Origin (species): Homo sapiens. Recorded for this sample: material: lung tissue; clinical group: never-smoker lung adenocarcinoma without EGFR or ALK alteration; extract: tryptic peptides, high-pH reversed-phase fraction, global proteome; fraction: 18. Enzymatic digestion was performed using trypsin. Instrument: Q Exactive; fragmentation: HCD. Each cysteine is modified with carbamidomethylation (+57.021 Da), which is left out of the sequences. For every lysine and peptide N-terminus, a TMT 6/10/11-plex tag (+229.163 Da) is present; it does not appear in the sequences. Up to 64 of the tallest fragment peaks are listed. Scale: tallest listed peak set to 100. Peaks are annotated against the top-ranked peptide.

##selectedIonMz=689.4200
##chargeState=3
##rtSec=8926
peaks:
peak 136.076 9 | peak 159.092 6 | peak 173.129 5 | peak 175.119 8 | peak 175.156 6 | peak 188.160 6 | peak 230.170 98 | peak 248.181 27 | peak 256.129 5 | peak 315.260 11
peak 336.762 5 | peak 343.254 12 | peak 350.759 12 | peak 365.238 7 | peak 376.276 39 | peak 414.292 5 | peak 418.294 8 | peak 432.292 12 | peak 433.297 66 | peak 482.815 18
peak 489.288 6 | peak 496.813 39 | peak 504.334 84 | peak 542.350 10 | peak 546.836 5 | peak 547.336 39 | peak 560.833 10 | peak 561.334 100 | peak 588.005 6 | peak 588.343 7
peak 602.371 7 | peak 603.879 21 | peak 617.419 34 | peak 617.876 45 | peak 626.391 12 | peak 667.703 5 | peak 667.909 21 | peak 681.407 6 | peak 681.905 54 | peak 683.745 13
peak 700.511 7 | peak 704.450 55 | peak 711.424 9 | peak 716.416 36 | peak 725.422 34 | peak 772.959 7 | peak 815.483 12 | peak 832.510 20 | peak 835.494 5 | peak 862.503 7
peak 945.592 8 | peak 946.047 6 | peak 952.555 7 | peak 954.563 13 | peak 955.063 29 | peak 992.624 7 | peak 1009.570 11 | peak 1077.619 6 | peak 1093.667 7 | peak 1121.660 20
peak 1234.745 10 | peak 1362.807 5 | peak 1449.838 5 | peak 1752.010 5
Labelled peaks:
* 376.276 = y1
* 433.297 = y2
* 504.334 = y3
* 617.419 = y4
* 704.450 = y5
* 832.510 = y6
* 945.592 = y7
* 862.503 = y11^2+
* 343.254 = b1
* 700.511 = b2
* 350.759 = b2^2+
* 432.292 = b3^2+
* 992.624 = b4
* 496.813 = b4^2+
* 1121.660 = b5
* 561.334 = b5^2+
* 1234.745 = b6
* 617.876 = b6^2+
* 1362.807 = b7
* 681.905 = b7^2+
* 1449.838 = b8
* 725.422 = b8^2+
* 815.483 = y6-NH3
* 716.416 = b8-H2O^2+
* 772.959 = b9-H2O^2+
* 315.260 = a1
* 1093.667 = a5
* 683.745 = p-NH3^3+
* 136.076 = imm. Y
* 230.170 = cleaved tag
Interpretation: IKYEELQSLAGK
Probability: 99%
PTMs: only the fixed ones
Molecular formula: C86[13C]12H163N18[15N]3O26
Error: -0.5 ppm
Share of listed intensity explained: 71%
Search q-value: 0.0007
Protein: Keratin, type II cytoskeletal 8 (KRT8, P05787)
Location: 284-295
Species: Homo sapiens
Precursor neutral mass: 2065.238 Da
Peptide ends: one end was not made by the enzyme